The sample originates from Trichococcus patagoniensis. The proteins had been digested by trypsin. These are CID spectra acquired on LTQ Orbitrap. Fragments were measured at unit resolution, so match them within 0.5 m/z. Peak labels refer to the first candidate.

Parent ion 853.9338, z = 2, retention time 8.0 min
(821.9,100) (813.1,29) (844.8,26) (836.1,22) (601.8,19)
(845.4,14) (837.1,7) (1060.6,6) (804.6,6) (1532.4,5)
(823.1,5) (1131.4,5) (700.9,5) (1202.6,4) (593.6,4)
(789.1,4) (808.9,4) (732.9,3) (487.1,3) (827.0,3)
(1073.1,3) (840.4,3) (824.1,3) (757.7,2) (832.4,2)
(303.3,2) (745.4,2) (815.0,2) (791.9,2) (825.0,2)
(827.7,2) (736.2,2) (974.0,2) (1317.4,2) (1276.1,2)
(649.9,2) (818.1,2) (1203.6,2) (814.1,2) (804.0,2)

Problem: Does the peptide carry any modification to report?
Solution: Yes, it is modified: oxidation on M3.

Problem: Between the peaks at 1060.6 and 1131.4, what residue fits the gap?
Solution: A residue mass of 71.0, that of alanine (A), matches the observed gap of 70.8.

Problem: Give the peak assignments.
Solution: y2 = 303.3; b4-H2O = 487.1; y12^2 = 601.8; y14^2 = 732.9; y7 = 745.4; y8 = 832.4; p-H2O^2 = 844.8; y10 = 1060.6; y11 = 1131.4; y12 = 1202.6; y12 iso1 = 1203.6; b15 = 1532.4

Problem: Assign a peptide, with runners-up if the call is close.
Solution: {"EIM[Oxidation]DAANNSGASVKKR": 0.99}

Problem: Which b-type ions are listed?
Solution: b15.